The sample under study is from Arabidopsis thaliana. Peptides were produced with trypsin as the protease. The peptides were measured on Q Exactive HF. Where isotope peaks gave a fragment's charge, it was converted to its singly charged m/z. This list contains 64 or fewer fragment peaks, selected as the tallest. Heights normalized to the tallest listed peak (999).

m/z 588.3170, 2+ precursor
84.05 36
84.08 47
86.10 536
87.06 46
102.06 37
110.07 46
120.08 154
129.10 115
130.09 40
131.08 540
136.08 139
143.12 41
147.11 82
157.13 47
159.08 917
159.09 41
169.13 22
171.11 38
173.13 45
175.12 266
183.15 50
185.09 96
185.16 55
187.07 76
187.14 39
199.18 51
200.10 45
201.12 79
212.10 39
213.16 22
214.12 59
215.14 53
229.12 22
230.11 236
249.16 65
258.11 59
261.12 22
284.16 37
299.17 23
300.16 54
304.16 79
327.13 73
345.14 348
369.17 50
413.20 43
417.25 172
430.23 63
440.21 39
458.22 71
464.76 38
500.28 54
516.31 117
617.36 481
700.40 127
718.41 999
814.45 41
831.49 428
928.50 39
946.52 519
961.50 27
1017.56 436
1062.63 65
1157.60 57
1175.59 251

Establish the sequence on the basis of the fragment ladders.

Neutral precursor mass: 1174.619 Da, from m/z 588.3170 at charge 2+.

In the y series, reading runs from the C-terminus and begins at water plus a proton (19.018):
y1 175.12: +156.10 = R
y2 304.16: +129.04 = E
y3 417.25: +113.09 = L/I
y4 516.31: +99.06 = V
y5 617.36: +101.05 = T
y6 718.41: +101.05 = T
y7 831.49: +113.08 = L/I
y8 946.52: +115.03 = D
y9 1017.56: +71.04 = A
Between the last y ion and the whole peptide (MH+): 158.07 = perhaps A + S, or G + T (order unknown)

b series | from N-terminus | start H+ (1.007):
b2 159.08: +158.07 = perhaps A + S, or G + T (order unknown)
b3 230.11: +71.03 = A
b4 345.14: +115.03 = D
b5 458.22: +113.08 = L/I

Combined: [158.07 Da]ADLTTVLER. These steps give only the mass of each gap. L = Leu or Ile.

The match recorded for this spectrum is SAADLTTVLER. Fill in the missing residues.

158.07 Da is SA, whose residues add up to 158.069.
The peptide's calculated mass is 1174.619 Da.

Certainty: 0.99
Ion assignments: y1 (175.12), y2 (304.16), y3 (417.25), y4 (516.31), y5 (617.36), y6 (718.41), y7 (831.49), y8 (946.52), y9 (1017.56), b2 (159.08), b3 (230.11), b4 (345.14), b5 (458.22), y6-H2O (700.40), y8-H2O++ (464.76), y9-H2O++ (500.28), b3-H2O (212.10), b4-H2O (327.13), b5-H2O (440.21), a2 (131.08), a5 (430.23), int. TV-CO (173.13), int. VL-CO (185.16), int. AD (187.07), int. LT-CO (187.14), int. TV (201.12), int. VL (213.16), int. LT (215.14), int. DL (229.12), int. AAD (258.11), int. ADL (300.16), imm. E-H2O (84.05), imm. L/I (86.10), imm. E (102.06)